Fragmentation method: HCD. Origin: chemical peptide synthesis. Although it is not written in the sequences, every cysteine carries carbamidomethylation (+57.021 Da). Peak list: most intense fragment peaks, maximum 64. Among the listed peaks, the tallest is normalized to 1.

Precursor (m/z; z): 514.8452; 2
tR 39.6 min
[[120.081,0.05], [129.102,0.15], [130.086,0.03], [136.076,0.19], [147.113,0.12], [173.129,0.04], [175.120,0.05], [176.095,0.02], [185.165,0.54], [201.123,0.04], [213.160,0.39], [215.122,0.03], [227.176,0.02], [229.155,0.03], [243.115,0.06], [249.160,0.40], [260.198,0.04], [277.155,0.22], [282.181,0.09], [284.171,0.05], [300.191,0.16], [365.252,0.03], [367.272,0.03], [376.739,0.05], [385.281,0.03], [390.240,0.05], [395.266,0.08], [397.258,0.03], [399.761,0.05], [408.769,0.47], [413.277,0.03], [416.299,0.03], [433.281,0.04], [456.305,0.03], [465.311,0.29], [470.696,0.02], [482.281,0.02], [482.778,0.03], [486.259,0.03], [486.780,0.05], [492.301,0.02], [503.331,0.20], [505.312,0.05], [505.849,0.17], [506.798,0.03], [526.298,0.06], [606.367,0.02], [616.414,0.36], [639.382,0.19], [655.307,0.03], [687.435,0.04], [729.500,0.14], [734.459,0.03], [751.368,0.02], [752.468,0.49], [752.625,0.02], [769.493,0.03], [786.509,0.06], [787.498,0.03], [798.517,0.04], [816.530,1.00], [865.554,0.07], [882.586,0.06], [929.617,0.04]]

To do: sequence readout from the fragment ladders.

The precursor, m/z 514.8452 with charge state 2+, has neutral mass 1027.676 Da.

The y ladder begins at 19.018 (water plus a proton) and is read from the C-terminus:
y1 147.113: +128.095 = K
y2 260.198: +113.085 = L/I
y3 416.299: +156.101 = R
y4 503.331: +87.032 = S
y5 616.414: +113.083 = L/I
y6 729.500: +113.086 = L/I
y7 816.530: +87.030 = S
y8 929.617: +113.087 = L/I
Delta mass, final y ion to intact peptide (MH+): 99.07 = V

b ladder, starting at 1.007 for a proton, read from the N-terminus:
b2 213.160: +212.153 = a gap, perhaps L/I + V
b3 300.191: +87.031 = S
b4 413.277: +113.086 = L/I
b? 769.493: +356.216 = an unread stretch
The whole peptide (MH+ - H2O) lies 241.18 above the last b ion, matching a gap, perhaps K + L/I

matched_peptide = VLSILSRLK; calculated_mass = 1027.675 Da. The steps do not tell L from I, so the letters chosen there are not shown by the ladders.

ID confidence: very high
Explained peaks: y1-H2O (129.102), y1-NH3 (130.086), y1 (147.113), int. LS-CO (173.129), a2 (185.165), int. LS (201.123), b2 (213.160), int. IL (227.176), y2 (260.198), b3-H2O (282.181), b3 (300.191), y6^2 (365.252), b7-NH3^2 (376.739), a4 (385.281), b4-H2O (395.266), y7-H2O^2 (399.761), y7^2 (408.769), b4 (413.277), y3 (416.299), b8-NH3^2 (433.281), y8-H2O^2 (456.305), y8^2 (465.311), y4 (503.331), y5 (616.414), y6 (729.500), b7-NH3 (752.468), b7 (769.493), y7-H2O (798.517), y7 (816.530), b8-NH3 (865.554), y8 (929.617)